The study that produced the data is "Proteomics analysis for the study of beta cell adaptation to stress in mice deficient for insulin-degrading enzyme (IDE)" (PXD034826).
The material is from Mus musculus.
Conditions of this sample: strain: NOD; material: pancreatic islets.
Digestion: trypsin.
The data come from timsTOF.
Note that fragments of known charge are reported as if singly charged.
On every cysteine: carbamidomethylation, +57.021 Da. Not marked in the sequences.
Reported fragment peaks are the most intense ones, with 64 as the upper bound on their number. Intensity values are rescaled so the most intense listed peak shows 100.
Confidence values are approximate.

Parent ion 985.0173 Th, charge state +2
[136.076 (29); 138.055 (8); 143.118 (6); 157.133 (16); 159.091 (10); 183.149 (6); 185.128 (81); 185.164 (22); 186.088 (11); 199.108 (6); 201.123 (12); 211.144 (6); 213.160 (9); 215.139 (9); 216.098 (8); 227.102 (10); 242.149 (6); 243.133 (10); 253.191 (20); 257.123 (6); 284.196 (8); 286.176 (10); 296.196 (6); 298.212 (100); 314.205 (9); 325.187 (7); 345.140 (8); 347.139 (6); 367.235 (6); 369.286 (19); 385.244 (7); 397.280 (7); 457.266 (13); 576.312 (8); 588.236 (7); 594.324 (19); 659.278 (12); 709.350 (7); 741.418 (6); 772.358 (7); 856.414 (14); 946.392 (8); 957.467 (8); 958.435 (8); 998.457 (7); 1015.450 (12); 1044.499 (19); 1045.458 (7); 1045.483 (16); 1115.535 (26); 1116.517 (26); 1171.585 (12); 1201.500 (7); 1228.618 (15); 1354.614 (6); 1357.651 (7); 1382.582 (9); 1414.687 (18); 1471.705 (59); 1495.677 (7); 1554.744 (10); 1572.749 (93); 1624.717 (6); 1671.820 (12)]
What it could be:
1) LALVTGGEIASTFDHPELV, probability 99%
Elemental formula: C89H141N21O29; Calculated mass: 1968.0204 Da; Mass error: -0.2 ppm; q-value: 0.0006; Protein match: T-complex protein 1 subunit beta (Cct2, P80314); Location: 323-341; Protein's organism: Mus musculus; Order taken from the database: L1-A2, P16-V19
Assignments:
mz,ion
457.266,y4
594.324,y5
709.350,y6
856.414,y7
957.467,y8
1044.499,y9
1115.535,y10
1228.618,y11
1357.651,y12
1414.687,y13
1471.705,y14
1572.749,y15
1671.820,y16
185.128,b2
298.212,b3
397.280,b4
741.418,b8
213.160,y2-H2O
576.312,y5-H2O
1554.744,y15-H2O
157.133,a2
369.286,a4
199.108,int. PE-CO
201.123,int. VT
215.139,int. EI-CO
216.098,int. TGG
227.102,int. PE
243.133,int. EI
284.196,int. ALV
296.196,int. LVT-H2O
314.205,int. LVT
345.140,int. TGGE
385.244,int. ALVT